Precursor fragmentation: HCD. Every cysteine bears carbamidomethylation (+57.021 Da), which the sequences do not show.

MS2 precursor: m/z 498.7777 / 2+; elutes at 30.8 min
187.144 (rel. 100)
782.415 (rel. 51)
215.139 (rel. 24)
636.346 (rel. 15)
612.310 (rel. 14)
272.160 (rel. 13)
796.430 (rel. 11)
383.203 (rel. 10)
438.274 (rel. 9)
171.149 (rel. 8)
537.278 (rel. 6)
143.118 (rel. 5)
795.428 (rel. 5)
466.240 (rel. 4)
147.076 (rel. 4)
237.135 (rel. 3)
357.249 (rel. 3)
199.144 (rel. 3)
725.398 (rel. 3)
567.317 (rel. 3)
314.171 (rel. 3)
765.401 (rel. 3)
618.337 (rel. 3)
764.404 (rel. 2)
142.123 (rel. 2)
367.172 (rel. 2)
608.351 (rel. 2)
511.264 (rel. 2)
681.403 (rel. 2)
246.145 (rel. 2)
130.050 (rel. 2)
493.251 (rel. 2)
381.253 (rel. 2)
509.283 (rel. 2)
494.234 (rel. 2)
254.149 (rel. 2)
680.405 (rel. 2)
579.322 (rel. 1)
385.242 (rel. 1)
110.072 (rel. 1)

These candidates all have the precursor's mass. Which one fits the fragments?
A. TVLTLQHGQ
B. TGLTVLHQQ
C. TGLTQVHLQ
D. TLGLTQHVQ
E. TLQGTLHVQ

It's D: TLGLTQHVQ. Matched b and y ion counts: 2 for A, 3 for B, 3 for C, 10 for D and 5 for E.

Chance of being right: 99%
Ions assigned: 147.076 y1, 246.145 y2, 383.203 y3, 511.264 y4, 612.310 y5, 725.398 y6, 782.415 y7, 215.139 b2, 272.160 b3, 385.242 b4, 130.050 y1-17, 493.251 y4-18, 494.234 y4-17, 764.404 y7-18, 254.149 b3-18, 187.144 a2, 357.249 a4, 237.135 internal-HV, 367.172 internal-TQH, 466.240 internal-TQHV, 110.072 immonium H